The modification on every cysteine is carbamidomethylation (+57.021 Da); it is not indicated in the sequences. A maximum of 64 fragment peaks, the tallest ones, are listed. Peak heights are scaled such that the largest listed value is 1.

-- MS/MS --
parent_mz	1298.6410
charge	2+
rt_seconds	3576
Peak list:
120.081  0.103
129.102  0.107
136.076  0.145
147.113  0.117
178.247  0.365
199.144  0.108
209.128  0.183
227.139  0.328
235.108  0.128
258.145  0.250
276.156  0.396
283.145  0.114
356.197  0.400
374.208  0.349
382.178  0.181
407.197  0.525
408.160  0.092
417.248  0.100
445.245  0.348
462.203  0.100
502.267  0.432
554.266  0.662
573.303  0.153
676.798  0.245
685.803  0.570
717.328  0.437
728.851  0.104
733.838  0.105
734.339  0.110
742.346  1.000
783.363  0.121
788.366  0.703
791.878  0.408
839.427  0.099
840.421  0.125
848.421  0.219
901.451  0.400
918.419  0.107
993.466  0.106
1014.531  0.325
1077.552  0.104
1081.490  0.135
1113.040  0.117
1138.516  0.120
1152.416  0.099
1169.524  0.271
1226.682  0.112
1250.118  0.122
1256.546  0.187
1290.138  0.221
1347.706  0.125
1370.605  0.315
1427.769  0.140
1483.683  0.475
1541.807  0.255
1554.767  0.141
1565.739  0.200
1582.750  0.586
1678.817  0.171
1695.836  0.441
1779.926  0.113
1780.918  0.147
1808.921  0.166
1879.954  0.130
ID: (+26)-LSFAGADETHNSNLVLIAYFMEK, 60%; alternatively another sequence or form, 40%
Precursor neutral mass: 2595.267 Da
Fragment ions: 120.081 F immonium, 129.102 y1-H2O, 136.076 Y immonium, 147.113 y1, 199.144 a2, 209.128 b2-H2O, 227.139 b2, 235.108 int(SF), 258.145 y2-H2O, 276.156 y2, 356.197 b3-H2O, 374.208 b3, 382.178 int(AYF), 407.197 y3, 408.160 int(FME), 417.248 a4, 445.245 b4, 502.267 b5, 554.266 y4, 573.303 b6, 676.798 b13-H2O++, 685.803 b13++, 717.328 y5, 733.838 b14-NH3++, 734.339 b14-NH3++ M+1, 742.346 b14++, 783.363 b15-NH3++, 788.366 y6, 791.878 b15++, 848.421 b16++, 901.451 y7, 918.419 b9, 1014.531 y8, 1169.524 b11, 1226.682 y10, 1256.546 b12, 1290.138 parent-NH3++, 1370.605 b13, 1427.769 y12, 1483.683 b14, 1541.807 y13, 1554.767 a15, 1582.750 b15, 1678.817 b16-NH3, 1695.836 b16, 1779.926 y15, 1780.918 a17, 1808.921 b17, 1879.954 b18

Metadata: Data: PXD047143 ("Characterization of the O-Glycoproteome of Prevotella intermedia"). The sample originates from Prevotella intermedia ATCC 25611 = DSM 20706. Sample conditions: strain: ATCC 25611. Digested with trypsin. The mass spectrometer was Orbitrap Fusion Lumos.